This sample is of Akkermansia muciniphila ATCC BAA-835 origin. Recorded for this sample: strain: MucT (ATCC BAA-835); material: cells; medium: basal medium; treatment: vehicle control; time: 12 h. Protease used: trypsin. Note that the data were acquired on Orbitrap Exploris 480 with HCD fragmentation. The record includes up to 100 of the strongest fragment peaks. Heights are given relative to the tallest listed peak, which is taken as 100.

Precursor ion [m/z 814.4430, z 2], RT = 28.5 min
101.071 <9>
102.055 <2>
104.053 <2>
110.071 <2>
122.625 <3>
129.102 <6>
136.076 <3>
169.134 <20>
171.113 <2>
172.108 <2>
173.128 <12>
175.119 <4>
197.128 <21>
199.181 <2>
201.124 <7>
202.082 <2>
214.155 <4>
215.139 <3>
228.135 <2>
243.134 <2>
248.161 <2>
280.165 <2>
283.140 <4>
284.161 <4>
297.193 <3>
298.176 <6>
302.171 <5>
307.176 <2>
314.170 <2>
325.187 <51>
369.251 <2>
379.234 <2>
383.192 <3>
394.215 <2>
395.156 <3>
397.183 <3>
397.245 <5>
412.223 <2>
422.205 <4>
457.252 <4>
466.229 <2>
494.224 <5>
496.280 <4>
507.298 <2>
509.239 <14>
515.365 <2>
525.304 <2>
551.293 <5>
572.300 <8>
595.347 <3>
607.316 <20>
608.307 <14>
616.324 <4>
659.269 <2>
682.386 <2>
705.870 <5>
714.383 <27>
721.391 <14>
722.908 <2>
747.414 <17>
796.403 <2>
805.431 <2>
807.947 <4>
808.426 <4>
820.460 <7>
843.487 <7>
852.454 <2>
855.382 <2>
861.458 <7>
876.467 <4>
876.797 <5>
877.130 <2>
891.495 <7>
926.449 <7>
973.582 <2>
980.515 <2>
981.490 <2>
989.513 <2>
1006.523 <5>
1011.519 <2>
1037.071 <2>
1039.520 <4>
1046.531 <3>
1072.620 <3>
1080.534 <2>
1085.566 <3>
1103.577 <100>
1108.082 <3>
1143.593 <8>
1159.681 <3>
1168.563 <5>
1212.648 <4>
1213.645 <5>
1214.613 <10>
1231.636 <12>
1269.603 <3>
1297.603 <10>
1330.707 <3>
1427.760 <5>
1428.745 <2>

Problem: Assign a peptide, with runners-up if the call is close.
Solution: SLPVQPDAVIVSC[+71.0371]TK (0.90)

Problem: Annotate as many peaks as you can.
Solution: 248.16 (y_2), 422.21 (y_3), 509.24 (y_4), 608.31 (y_5), 721.39 (y_6), 820.46 (y_7), 891.50 (y_8), 1006.52 (y_9), 1103.58 (y_10), 1231.64 (y_11), 616.32 (y_11++), 1330.71 (y_12), 1427.76 (y_13), 714.38 (y_13++), 201.12 (b_2), 298.18 (b_3), 397.25 (b_4), 525.30 (b_5), 808.43 (b_8), 129.10 (y_1-H2O), 1085.57 (y_10-H2O), 1214.61 (y_11-NH3), 607.32 (y_11-H2O++), 705.87 (y_13-NH3++), 280.17 (b_3-H2O), 379.23 (b_4-H2O), 507.30 (b_5-H2O), 173.13 (a_2), 369.25 (a_4), 805.43 (prec-H2O++), 169.13 (int PV-CO), 171.11 (int AV), 197.13 (int PV), 228.14 (int VQ), 325.19 (int PVQ), 383.19 (int PDAV), 496.28 (int PDAVI), 595.35 (int PDAVIV), 101.07 (immonium Q)

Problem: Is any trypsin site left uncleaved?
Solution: Missed cleavages: none.

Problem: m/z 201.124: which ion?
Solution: The m/z 201.124 peak is b_2, meaning the first 2 residues (SL), charge 1+.